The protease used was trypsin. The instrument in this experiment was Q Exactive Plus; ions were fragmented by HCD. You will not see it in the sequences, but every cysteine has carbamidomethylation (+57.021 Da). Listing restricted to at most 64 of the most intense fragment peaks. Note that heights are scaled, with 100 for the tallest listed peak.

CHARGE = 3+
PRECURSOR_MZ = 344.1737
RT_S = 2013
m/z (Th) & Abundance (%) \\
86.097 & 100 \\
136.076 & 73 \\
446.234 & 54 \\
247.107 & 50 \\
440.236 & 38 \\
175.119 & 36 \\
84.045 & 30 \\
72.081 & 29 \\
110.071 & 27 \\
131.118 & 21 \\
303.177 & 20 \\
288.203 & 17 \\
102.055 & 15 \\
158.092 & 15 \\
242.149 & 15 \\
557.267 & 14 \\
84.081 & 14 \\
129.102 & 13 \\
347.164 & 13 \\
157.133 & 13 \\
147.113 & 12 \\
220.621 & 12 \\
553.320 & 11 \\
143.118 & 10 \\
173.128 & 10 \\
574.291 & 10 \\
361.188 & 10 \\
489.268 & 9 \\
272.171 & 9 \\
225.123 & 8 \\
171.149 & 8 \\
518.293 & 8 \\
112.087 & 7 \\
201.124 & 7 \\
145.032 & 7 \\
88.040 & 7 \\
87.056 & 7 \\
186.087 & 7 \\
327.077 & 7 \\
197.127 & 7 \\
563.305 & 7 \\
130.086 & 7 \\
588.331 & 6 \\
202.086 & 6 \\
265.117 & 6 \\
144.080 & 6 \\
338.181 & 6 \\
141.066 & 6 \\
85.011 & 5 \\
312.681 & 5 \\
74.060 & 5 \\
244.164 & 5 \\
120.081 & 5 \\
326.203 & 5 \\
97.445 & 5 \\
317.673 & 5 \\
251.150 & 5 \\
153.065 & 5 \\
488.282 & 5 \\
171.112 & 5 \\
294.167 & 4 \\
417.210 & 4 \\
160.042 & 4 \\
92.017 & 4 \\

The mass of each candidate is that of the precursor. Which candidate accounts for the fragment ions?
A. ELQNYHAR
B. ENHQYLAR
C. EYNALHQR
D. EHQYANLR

Best fit: C
The matched b and y ions number 1 for A, 1 for B, 6 for C and 2 for D.

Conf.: 99%
Peak labels:
* 175.119 = y1
* 303.177 = y2
* 440.236 = y3
* 220.621 = y3 2+
* 553.320 = y4
* 312.681 = y5 2+
* 158.092 = y1-NH3
* 361.188 = y6-NH3 2+
* 102.055 = a1
* 265.117 = a2
* 186.087 = internal NA
* 251.150 = internal LH
* 84.045 = Imm-E-H2O
* 86.097 = Imm-L/I
* 87.056 = Imm-N
* 110.071 = Imm-H
* 112.087 = Imm-R-NH3
* 136.076 = Imm-Y